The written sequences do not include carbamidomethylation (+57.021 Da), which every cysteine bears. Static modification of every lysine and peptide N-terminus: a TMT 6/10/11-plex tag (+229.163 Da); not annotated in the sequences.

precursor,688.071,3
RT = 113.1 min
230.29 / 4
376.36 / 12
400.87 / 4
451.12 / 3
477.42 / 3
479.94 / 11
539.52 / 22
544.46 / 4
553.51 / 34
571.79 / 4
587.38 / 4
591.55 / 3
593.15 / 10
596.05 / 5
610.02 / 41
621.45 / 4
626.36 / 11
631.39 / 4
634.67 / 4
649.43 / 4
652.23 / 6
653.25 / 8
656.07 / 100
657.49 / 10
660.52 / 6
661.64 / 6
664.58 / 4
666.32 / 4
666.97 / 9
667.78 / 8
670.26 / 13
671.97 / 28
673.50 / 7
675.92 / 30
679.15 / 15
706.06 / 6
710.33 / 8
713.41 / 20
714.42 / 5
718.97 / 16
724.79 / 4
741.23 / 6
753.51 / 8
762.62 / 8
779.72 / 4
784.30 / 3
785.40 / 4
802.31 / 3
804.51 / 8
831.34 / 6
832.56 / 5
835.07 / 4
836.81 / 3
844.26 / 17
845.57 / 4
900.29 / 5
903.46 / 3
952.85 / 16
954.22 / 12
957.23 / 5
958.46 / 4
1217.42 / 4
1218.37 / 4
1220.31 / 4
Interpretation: KVNTGFLMSSYK
ID confidence: 99%
Elemental formula: C86[13C]12H159N18[15N]3O24S | Monoisotopic mass: 2061.1901 Da | Matched intensity: 31% | Cleavages seen: 8 of 11 | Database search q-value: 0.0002 | Source protein: Arpin (ARPIN, Q7Z6K5) | Residues: 90-101 | Precursor neutral mass: 2061.191 Da | Stretches of unproven order: V2-N3, T4-F6
Peak labels:
mz,ion
610.02,b(7)^2
553.51,b(6)^2
539.52,y(2)
713.41,y(4)
844.26,b(11)^2 or y(5)
718.97,b(9)^2
376.36,y(1)
626.36,y(3)
753.51,b(10)-H2O^2
762.62,b(10)^2
714.42,y(4) isotope
400.87,b(3)^2
587.38,b(1)

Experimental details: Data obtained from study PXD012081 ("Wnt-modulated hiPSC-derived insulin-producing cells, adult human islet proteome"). The sample was prepared from Homo sapiens. Sample conditions: run type: fraction series; material: hiPSC-derived pancreatic endocrine cells and adult pancreatic islets (mixed in TMT pool); extract: basic pH reversed-phase peptide fraction. The enzyme used for digestion was trypsin. The fragmentation method was CID, and the measurements were made on Orbitrap Fusion. Fragment masses are of low resolution, good to about 0.5 m/z.